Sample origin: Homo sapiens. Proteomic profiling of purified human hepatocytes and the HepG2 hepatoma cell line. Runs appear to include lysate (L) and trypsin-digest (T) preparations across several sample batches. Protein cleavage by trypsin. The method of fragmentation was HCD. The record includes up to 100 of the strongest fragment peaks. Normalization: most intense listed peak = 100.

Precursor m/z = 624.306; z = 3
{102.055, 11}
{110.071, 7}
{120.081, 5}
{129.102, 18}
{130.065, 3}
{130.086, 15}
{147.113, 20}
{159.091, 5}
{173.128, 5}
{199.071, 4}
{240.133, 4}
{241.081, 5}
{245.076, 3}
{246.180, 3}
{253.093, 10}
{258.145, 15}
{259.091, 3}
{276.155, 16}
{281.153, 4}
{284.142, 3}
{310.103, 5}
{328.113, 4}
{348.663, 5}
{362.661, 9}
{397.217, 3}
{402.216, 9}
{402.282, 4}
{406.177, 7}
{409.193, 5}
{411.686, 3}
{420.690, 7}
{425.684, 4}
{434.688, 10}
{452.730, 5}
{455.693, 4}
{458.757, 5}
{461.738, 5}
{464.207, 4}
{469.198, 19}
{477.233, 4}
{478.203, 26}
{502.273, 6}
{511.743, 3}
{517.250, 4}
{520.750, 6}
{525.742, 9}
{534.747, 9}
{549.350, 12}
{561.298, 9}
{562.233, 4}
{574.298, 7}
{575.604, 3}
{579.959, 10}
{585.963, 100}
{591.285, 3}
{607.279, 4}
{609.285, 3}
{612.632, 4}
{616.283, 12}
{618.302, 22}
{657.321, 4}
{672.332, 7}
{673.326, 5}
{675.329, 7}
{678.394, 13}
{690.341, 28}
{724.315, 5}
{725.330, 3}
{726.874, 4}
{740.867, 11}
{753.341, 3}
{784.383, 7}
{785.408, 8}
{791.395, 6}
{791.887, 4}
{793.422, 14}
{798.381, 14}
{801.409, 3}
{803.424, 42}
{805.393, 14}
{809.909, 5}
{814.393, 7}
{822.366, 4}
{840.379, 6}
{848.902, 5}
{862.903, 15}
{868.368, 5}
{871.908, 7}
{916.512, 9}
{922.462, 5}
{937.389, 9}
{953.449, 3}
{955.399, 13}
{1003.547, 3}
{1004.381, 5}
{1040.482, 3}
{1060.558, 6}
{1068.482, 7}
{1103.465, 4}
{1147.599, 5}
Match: DHRWESGSLLEREEK
Reliability: confident, 99%
Could also be: none found
Mods: none; Molecular formula: C79H123N25O28; Calculated mass: 1869.8969 Da; Intensity explained: 67%; Backbone bonds with an ion: 12 of 14; Species: Homo sapiens; Neutral mass: 1869.896 Da; Order not fixed by the main ion series: W4-E5, R12-E13
Ions assigned: 102.055 imm E, 110.071 imm H, 129.102 y1-H2O+, 130.086 y1-NH3+, 147.113 y1+, 159.091 imm W, 241.081 int(EE-H2O), 253.093 b2+, 258.145 y2-H2O+, 259.091 int(EE), 276.155 y2+, 281.153 y4++, 362.661 b5++, 402.216 y6++, 406.177 b6++, 409.193 b3+, 425.684 b7-H2O++, 434.688 b7++, 458.757 y7++, 469.198 b8-H2O++, 478.203 b8++, 502.273 y8++, 525.742 b9-H2O++, 534.747 b9++, 561.298 y4+, 574.298 y10++, 585.963 y14+++, 591.285 b10++, 609.285 int(HRWE), 618.302 p-H2O+++, 672.332 y5-H2O+, 690.341 y5+, 724.315 b5+, 785.408 y6-H2O+, 798.381 b13++, 803.424 y6+, 809.909 y13++, 840.379 a7+, 862.903 b14++, 868.368 b7+, 916.512 y7+, 937.389 b8-H2O+, 955.399 b8+, 1003.547 y8+, 1060.558 y9+, 1068.482 b9+, 1147.599 y10+